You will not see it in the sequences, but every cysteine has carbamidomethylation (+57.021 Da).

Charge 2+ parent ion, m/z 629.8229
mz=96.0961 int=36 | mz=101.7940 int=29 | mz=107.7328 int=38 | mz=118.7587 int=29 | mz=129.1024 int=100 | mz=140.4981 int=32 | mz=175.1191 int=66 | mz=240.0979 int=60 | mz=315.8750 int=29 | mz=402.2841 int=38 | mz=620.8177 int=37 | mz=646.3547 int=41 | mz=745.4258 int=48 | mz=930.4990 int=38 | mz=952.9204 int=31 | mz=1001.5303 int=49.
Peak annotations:
- 175.1191: y1
- 240.0979: b2-H2O
- 402.2841: y3
- 620.8177: precursor-H2O²⁺
- 646.3547: y5
- 745.4258: y6
- 930.4990: y8
- 1001.5303: y9
Proposed peptides: {"EQAGQVEDKVR": "confident"}
Modifications: none
Mass error: -0.1 ppm
Share of listed intensity explained: 54%
Bond coverage: 6 of 10
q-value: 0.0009
Protein match: DUF6987 domain-containing protein (ASPBRDRAFT_130294, A0A1L9UDQ2)
Residues: 76-86
Stretches of unproven order: E1-Q2, G4-Q5, E7-D8, K9-V10

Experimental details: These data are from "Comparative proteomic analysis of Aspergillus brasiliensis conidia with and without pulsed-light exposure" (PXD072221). The origin of the sample is Aspergillus brasiliensis CBS 101740. Proteins were digested with trypsin. Instrument | Q Exactive HF.